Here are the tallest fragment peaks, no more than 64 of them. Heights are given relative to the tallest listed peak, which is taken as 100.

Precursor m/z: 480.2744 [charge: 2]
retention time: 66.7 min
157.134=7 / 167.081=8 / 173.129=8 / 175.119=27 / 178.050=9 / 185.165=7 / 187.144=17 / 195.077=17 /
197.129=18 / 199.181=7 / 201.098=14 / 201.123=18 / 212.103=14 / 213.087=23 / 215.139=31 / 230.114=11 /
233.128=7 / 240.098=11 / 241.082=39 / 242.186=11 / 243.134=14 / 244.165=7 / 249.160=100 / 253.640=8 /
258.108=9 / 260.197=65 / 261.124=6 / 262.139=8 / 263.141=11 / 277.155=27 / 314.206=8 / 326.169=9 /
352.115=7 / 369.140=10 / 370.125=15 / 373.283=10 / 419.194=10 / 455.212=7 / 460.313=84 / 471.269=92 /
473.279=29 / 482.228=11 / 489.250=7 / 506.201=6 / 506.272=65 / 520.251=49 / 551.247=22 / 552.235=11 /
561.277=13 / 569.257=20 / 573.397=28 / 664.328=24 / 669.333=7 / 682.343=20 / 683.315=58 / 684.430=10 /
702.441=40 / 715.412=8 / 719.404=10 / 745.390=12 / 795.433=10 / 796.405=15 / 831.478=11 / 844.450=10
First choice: QEEISILK - secure
Chemical formula: C42H74N10O15
Bond coverage: 6 of 7
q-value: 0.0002
Protein: diguanylate cyclase (aq_689, O66912)
Fragment annotation:
157.134=7 [?] / 167.081=8 [?] / 173.129=8 [int. IS-CO] / 175.119=27 [?] / 178.050=9 [?] / 185.165=7 [?] / 187.144=17 [?] / 195.077=17 [?] /
197.129=18 [?] / 199.181=7 [?] / 201.098=14 [?] / 201.123=18 [int. IS] / 212.103=14 [?] / 213.087=23 [?] / 215.139=31 [int. EI-CO] / 230.114=11 [a2] /
233.128=7 [?] / 240.098=11 [b2-H2O] / 241.082=39 [b2-NH3] / 242.186=11 [y2-H2O] / 243.134=14 [int. EI] / 244.165=7 [?] / 249.160=100 [?] / 253.640=8 [?] /
258.108=9 [b2] / 260.197=65 [y2] / 261.124=6 [?] / 262.139=8 [?] / 263.141=11 [?] / 277.155=27 [?] / 314.206=8 [int. ISI] / 326.169=9 [?] /
352.115=7 [?] / 369.140=10 [b3-H2O] / 370.125=15 [b3-NH3] / 373.283=10 [y3] / 419.194=10 [?] / 455.212=7 [?] / 460.313=84 [y4] / 471.269=92 [prec-H2O++] /
473.279=29 [?] / 482.228=11 [b4-H2O] / 489.250=7 [?] / 506.201=6 [?] / 506.272=65 [?] / 520.251=49 [?] / 551.247=22 [?] / 552.235=11 [?] /
561.277=13 [?] / 569.257=20 [b5-H2O] / 573.397=28 [y5] / 664.328=24 [?] / 669.333=7 [?] / 682.343=20 [b6-H2O] / 683.315=58 [?] / 684.430=10 [y6-H2O] /
702.441=40 [y6] / 715.412=8 [?] / 719.404=10 [?] / 745.390=12 [?] / 795.433=10 [b7-H2O] / 796.405=15 [b7-NH3] / 831.478=11 [y7] / 844.450=10 [?]

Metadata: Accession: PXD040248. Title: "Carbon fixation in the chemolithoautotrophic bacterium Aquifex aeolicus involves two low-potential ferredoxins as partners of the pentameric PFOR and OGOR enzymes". Biological source: Aquifex aeolicus. Conditions of this sample: strain: VF5; material: cells; medium: SME mineral medium with thiosulfate under H2/CO2; time: late exponential phase; extract: total protein extract (5% SDS), S-Trap digestion. Enzymatic digestion was performed using trypsin. Mass spectrometer: Q Exactive. Fragmentation method: HCD.